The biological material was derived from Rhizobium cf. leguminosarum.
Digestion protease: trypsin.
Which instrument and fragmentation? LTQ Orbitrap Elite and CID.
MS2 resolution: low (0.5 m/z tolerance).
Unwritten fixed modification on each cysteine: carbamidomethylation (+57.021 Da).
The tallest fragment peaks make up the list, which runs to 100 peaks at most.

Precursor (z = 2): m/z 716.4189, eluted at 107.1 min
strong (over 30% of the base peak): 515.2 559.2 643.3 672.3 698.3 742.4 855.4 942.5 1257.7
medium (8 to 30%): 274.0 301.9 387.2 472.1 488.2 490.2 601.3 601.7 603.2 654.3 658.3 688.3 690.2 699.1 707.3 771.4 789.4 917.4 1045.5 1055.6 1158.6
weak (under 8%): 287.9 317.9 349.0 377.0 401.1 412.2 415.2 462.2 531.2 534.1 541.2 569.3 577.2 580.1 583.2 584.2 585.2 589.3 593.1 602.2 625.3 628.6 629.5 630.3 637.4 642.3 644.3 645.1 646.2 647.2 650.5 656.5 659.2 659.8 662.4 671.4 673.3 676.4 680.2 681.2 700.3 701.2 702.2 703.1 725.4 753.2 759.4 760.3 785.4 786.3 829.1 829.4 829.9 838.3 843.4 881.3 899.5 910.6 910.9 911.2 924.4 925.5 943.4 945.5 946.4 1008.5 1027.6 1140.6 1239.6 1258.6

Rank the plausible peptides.
* ASAFLSIVQQIVR: 0.99

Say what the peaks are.
- 274.0: y2
- 377.0: b4
- 387.2: y3
- 462.2: a5
- 472.1: b5-H2O
- 490.2: b5
- 515.2: y4
- 559.2: b6-H2O
- 577.2: b6
- 601.7: y10^2+
- 625.3: y5-H2O
- 643.3: y5
- 644.3: y5 iso1
- 672.3: b7-H2O
- 673.3: b7-H2O iso1
- 690.2: b7
- 707.3: parent-H2O^2+
- 725.4: y6-NH3
- 742.4: y6
- 771.4: b8-H2O
- 789.4: b8
- 855.4: y7
- 899.5: b9-H2O
- 917.4: b9
- 942.5: y8
- 943.4: y8 iso1
- 1045.5: b10
- 1055.6: y9
- 1140.6: b11-H2O
- 1158.6: b11
- 1239.6: b12-H2O
- 1257.7: b12
- 1258.6: b12 iso1

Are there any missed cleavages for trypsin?
Missed sites: 0.

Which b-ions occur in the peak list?
b4, b5, b6, b7, b8, b9, b10, b11 and b12.

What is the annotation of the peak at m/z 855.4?
The peak at m/z 855.4 is the ion y7, which here means the last 7 residues (IVQQIVR), charge 1+.

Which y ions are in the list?
y2, y3, y4, y5, y6, y7, y8, y9 and y10.